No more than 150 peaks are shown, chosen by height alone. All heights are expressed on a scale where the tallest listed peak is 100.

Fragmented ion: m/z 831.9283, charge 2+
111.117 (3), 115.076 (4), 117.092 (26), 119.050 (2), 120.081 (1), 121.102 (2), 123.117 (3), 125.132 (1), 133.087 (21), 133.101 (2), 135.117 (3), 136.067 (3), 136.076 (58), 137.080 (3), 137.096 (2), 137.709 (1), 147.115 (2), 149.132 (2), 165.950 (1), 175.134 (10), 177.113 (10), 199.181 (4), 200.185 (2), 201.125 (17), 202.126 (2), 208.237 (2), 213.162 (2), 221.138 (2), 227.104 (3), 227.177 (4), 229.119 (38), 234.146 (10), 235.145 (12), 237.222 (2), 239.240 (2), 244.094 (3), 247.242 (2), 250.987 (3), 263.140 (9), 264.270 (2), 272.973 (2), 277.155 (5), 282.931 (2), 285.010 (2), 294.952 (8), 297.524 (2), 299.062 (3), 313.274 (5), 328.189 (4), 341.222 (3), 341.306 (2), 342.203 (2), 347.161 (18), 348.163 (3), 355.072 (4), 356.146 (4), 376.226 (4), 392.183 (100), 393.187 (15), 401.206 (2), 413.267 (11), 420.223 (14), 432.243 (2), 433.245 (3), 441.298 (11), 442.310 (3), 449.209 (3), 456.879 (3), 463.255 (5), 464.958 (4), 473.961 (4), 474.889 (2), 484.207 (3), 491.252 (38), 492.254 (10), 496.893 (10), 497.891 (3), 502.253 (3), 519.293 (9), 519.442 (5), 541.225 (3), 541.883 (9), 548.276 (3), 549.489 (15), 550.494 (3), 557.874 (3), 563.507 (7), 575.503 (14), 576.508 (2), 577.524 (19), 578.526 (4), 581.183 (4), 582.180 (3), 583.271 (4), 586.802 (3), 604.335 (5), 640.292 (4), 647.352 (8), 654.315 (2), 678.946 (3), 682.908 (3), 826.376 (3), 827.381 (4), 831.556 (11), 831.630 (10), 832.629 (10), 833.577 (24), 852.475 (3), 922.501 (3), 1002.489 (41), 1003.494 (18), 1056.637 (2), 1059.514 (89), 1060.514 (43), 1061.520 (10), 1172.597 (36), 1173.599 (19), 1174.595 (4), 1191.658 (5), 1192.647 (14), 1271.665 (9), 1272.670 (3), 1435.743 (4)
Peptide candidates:
  DLYVLGPEEQVWSK (prob. 99%)
Calculated monoisotopic mass: 1661.8301 Da
Error: +7.2 ppm
Bonds covered: 10 of 13
Source protein: Kelch-like protein 34 (KLHL34, Q8N239)
Protein positions: 495-508
Precursor neutral mass: 1661.842 Da
Order taken from the database: D1-L2, P7-E9
Assignments: 392.183 [b3]; 1059.514 [y9]; 136.076 [imm. Y]; 1060.514 [y9 M+1]; 1002.489 [y8]; 491.252 [b4]; 229.119 [b2]; 1172.597 [y10]; 1173.599 [y10 M+1]; 1003.494 [y8 M+1]; 201.125 [a2]; 393.187 [b3 M+1]; 420.223 [y3]; 235.145 [internal YV-CO]; 1061.520 [y9 M+2]; 234.146 [y2]; 492.254 [b4 M+1]; 263.140 [internal YV]; 519.293 [y4]; 1271.665 [y11]; 647.352 [y5]; 463.255 [a4]; 277.155 [internal LY]; 604.335 [b5]; 583.271 [internal PEEQV]; 1174.595 [y10 M+2]; 356.146 [internal PEE]; 376.226 [internal LYV]; 227.104 [internal PE]; 484.207 [internal PEEQ]; 586.802 [y10²⁺]; 1272.670 [y11 M+1]; 137.080 [imm. Y M+1]; 433.245 [internal YVLG]; 213.162 [internal VL]; 147.115 [y1]; 202.126 [a2 M+1]

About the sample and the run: Species of origin: Homo sapiens. Proteins were cut into peptides with trypsin. The fragmentation method was HCD.